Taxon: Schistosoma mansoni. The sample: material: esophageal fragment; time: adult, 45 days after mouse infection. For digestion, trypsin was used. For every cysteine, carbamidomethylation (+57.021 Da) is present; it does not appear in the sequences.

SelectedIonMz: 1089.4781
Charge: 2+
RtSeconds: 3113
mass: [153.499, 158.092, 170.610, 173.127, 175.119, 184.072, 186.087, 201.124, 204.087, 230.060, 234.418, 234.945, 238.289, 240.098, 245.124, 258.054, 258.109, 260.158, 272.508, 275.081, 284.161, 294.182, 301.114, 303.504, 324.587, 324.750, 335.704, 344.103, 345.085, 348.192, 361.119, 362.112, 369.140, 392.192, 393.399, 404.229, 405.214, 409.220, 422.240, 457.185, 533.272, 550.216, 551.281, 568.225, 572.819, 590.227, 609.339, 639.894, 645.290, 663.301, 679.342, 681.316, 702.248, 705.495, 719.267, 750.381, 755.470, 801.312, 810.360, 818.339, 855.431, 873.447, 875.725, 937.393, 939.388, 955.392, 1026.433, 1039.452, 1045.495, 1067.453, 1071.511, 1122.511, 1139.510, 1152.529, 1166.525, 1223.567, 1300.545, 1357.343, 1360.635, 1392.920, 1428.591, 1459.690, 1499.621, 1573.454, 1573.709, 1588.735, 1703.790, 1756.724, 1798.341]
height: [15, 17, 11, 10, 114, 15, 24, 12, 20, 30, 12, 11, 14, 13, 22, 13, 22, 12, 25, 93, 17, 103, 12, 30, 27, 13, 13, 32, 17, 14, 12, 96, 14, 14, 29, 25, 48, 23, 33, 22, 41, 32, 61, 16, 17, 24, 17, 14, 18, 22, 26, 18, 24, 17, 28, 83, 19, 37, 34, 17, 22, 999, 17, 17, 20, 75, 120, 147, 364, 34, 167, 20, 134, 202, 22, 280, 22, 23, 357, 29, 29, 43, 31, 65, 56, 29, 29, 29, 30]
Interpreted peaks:
173.127 → int. SL-CO
201.124 → int. SL
240.098 → int. QE-H2O
258.054 → b_2-NH3
258.109 → int. QE
275.081 → b_2
294.182 → y_2
344.103 → b_3-H2O
345.085 → b_3-NH3
361.119 → int. CEA
362.112 → b_3
404.229 → y_3-H2O
405.214 → y_3-NH3
422.240 → y_3
457.185 → b_4-H2O
533.272 → y_4-H2O
551.281 → y_4
590.227 → b_5
679.342 → y_5
702.248 → b_6-NH3
719.267 → b_6
750.381 → y_6
801.312 → b_7-NH3
818.339 → b_7
937.393 → b_8-H2O
955.392 → b_8
1026.433 → b_9
1039.452 → y_8
1139.510 → b_10
1152.529 → y_9
1223.567 → y_10
1360.635 → y_11
1428.591 → b_12
1459.690 → y_12
1499.621 → b_13
1588.735 → y_13
1703.790 → y_14
1756.724 → b_15
Peptide: CNSLDEVHALCEAQEQFK - fairly confident
PTMs: only the fixed ones; Formula: C90H140N26O33S2; Monoisotopic mass: 2176.9518 Da; Precursor error: -4.6 ppm; Matched intensity: 48%; Backbone bonds with an ion: 14 of 17; Organism: Schistosoma mansoni; Measured neutral mass: 2176.942 Da